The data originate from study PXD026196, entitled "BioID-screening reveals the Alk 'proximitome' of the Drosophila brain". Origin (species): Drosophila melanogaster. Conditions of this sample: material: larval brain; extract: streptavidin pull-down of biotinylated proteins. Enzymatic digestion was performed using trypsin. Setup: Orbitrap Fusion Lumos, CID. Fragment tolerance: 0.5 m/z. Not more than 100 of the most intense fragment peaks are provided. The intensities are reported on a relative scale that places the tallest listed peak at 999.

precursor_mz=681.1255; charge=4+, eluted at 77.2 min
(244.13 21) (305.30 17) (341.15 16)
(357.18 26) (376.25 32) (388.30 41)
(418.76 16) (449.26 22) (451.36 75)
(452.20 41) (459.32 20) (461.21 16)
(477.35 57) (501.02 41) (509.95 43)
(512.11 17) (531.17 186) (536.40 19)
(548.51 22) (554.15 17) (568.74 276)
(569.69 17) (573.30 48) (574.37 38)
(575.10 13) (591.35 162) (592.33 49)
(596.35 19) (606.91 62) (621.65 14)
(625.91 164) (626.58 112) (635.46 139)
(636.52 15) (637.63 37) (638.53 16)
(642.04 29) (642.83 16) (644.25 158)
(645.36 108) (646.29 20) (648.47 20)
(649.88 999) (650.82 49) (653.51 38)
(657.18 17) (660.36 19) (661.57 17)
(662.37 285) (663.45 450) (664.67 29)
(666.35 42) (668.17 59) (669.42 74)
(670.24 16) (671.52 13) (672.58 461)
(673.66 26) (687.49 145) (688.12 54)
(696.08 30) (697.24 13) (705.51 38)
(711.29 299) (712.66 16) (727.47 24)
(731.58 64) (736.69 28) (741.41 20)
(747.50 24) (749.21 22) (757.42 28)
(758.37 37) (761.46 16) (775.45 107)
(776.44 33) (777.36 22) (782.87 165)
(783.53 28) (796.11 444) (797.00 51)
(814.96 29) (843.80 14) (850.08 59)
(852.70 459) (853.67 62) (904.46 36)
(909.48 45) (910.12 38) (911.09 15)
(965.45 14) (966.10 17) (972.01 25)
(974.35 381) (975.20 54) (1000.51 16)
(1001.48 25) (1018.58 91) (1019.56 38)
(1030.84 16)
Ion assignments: 852.70 -> b9++, 796.11 -> b8++, 974.35 -> b11++, 662.37 -> y6, 568.74 -> b4++, 625.91 -> b5++, 591.35 -> y5, 644.25 -> y6-H2O, 775.45 -> y7, 1018.58 -> y9, 477.35 -> y4, 592.33 -> y5 13C, 573.30 -> y5-H2O, 509.95 -> y9++, 1019.56 -> y9 13C, 904.46 -> y8, 776.44 -> y7 13C, 376.25 -> y3, 757.42 -> y7-H2O, 459.32 -> y4-H2O
ID: (tmtpro)-K(tmtpro)VWLDPNEINEIANTNSR (0.99)
PTMs: a TMTpro tag on the N-terminus and a TMTpro tag on K1 | Precursor mass error: -0.5 ppm | Species: Drosophila melanogaster | Measured neutral mass: 2720.473 Da